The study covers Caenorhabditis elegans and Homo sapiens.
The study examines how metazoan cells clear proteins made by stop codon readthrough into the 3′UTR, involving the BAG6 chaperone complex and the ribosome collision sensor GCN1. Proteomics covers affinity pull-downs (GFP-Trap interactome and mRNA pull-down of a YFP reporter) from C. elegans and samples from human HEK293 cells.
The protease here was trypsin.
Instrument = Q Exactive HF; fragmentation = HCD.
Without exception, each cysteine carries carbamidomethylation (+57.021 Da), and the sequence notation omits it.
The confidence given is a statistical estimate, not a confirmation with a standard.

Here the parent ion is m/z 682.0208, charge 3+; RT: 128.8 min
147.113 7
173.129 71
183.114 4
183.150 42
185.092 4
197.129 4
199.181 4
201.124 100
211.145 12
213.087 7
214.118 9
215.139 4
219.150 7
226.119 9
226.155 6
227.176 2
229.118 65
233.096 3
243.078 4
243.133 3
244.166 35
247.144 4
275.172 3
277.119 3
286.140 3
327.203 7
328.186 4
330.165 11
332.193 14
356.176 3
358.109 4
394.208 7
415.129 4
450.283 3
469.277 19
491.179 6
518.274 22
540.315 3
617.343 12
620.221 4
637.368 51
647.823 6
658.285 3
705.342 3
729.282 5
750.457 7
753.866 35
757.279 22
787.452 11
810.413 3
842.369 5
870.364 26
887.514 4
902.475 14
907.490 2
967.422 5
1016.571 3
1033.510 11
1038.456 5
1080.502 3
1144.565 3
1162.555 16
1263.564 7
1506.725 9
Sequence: DLVPIPDYDEHIPAPQPK
ID confidence: 0.99
Mods: none
Elemental formula: C94H142N22O29
Calculated monoisotopic mass: 2043.0313 Da
Error: +4.5 ppm
Bond coverage: 13 of 17
Taxon: Caenorhabditis elegans
Precursor neutral mass: 2043.041 Da
Order taken from the database: D1-L2, Y8-E10, P15-Q16
Labelled peaks: y1 +K at 147.113, y2 +P at 244.166, y4 +PQ at 469.277, y5 +A at 540.315, y6 +P at 637.368, y7 +I at 750.457, y8 +H at 887.514, y11^2 +YDE at 647.823, y12^2 +D at 705.342, y13 +P at 1506.725, y13^2 at 753.866, y14^2 +I at 810.413, b2 +DL at 229.118, b3 +V at 328.186, y2-H2O at 226.155, a2 at 201.124, internal-PI-CO at 183.150, internal-PD-CO at 185.092, internal-VP at 197.129, internal-PI at 211.145, internal-PD at 213.087, internal-PQ at 226.119, internal-PAPQ at 394.208, internal-PDYD at 491.179, internal-PDYDE at 620.221, internal-PDYDEH at 757.279
Looks chimeric with: SIEMDGLVWGGAK, 2+, precursor 681.84. Ions: y3 at 275.172, b3 at 330.165, y4 at 332.193, y5 at 518.274, y6 at 617.343, y8 at 787.452, y9 at 902.475, y10 at 1033.510, y11 at 1162.555